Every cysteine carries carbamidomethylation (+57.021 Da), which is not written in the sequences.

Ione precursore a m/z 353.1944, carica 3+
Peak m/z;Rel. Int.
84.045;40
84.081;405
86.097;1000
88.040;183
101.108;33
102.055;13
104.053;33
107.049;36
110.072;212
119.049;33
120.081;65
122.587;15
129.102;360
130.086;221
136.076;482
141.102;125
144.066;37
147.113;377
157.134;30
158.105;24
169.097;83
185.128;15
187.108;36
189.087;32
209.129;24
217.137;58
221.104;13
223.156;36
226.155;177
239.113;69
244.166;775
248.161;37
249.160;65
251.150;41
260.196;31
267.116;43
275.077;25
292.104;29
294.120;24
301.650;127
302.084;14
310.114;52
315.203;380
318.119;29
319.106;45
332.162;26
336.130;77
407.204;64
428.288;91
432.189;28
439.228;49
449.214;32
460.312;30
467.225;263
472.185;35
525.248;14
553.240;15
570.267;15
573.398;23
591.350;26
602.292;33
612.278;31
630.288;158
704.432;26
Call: DTHLYIAPK, 99%
Mass error: +0.9 ppm
Backbone bonds with an ion: 6 of 8
Protein: RQC P-site tRNA stabilizing factor (rqcP, O25966)
Residues: 73-81
Taxon: Helicobacter pylori
Neutral mass: 1056.561 Da
Stretches of unproven order: D1-H3
Ions assigned: 84.08 = imm. K-NH3 | 86.10 = imm. L/I | 88.04 = a1 | 101.11 = imm. K | 110.07 = imm. H | 122.59 = y2^2+ | 129.10 = y1-H2O | 130.09 = y1-NH3 | 136.08 = imm. Y | 141.10 = int. AP-CO | 147.11 = y1 | 157.13 = int. IA-CO | 158.11 = y3^2+ | 169.10 = int. AP | 185.13 = int. IA | 189.09 = a2 | 221.10 = int. TH-H2O | 223.16 = int. HL-CO | 226.16 = y2-H2O | 239.11 = int. TH | 244.17 = y2 | 251.15 = int. HL | 315.20 = y3 | 336.13 = b3-H2O | 428.29 = y4 | 439.23 = a4 | 449.21 = b4-H2O | 467.23 = b4 | 591.35 = y5 | 602.29 = a5 | 612.28 = b5-H2O | 630.29 = b5 | 704.43 = y6

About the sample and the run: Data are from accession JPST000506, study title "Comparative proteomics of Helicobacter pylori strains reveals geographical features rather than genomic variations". Digested with trypsin.